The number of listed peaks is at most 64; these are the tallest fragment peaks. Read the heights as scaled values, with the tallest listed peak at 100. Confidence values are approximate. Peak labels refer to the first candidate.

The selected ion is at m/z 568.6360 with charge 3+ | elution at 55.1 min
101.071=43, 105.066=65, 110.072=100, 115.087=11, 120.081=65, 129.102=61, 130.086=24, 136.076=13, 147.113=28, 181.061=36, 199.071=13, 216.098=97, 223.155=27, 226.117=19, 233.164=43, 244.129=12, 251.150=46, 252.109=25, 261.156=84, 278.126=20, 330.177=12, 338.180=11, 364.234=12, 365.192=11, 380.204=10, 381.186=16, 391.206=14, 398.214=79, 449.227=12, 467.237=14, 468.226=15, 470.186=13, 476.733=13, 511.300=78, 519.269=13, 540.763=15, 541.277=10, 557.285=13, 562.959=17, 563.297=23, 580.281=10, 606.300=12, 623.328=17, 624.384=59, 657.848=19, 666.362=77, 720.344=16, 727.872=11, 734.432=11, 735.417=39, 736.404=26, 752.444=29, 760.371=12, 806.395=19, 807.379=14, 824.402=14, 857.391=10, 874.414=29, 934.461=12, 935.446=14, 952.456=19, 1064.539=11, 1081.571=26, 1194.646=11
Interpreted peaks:
  147.113 y1
  261.156 y2
  398.214 y3
  511.300 y4
  624.384 y5
  752.444 y6
  1081.571 y10
  1194.646 y11
  666.362 y12^2
  623.328 b5
  824.402 b8
  952.456 b9
  476.733 b9^2
  540.763 b10^2
  129.102 y1-H2O
  130.086 y1-NH3
  244.129 y2-NH3
  380.204 y3-H2O
  381.186 y3-NH3
  735.417 y6-NH3
  1064.539 y10-NH3
  657.848 y12-NH3^2
  199.071 b2-H2O
  606.300 b5-NH3
  720.344 b7-NH3
  806.395 b8-H2O
  807.379 b8-NH3
  934.461 b9-H2O
  935.446 b9-NH3
  468.226 b9-NH3^2
  562.959 precursor-NH3^3
  216.098 int(SQ)
  223.155 int(HL-CO)
  251.150 int(HL)
  252.109 int(HN)
  364.234 int(LLH)
  365.192 int(LHN)
  101.071 immonium Q
  110.072 immonium H
  563.297 precursor-NH3^3 iso1
Interpretation: SQ(deam)RHLGGSQQLLHNK (confidence 0.95); SQR(cit)HLGGSQQLLHNK (confidence 0.05)
The site of the modification is ambiguous.
Mods: deamidation on Q2 | Elemental formula: C71H118N26O23 | Mass error: -0.1 ppm | Intensity explained: 72% | Bonds covered: 10 of 14 | From protein: Semenogelin-1 (SEMG1, P04279) | Species: Homo sapiens | Neutral mass: 1702.886 Da

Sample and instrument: Sample organism: Homo sapiens. Sample conditions: material: ejaculated spermatozoa. Protein cleavage by trypsin. Frag. method: HCD.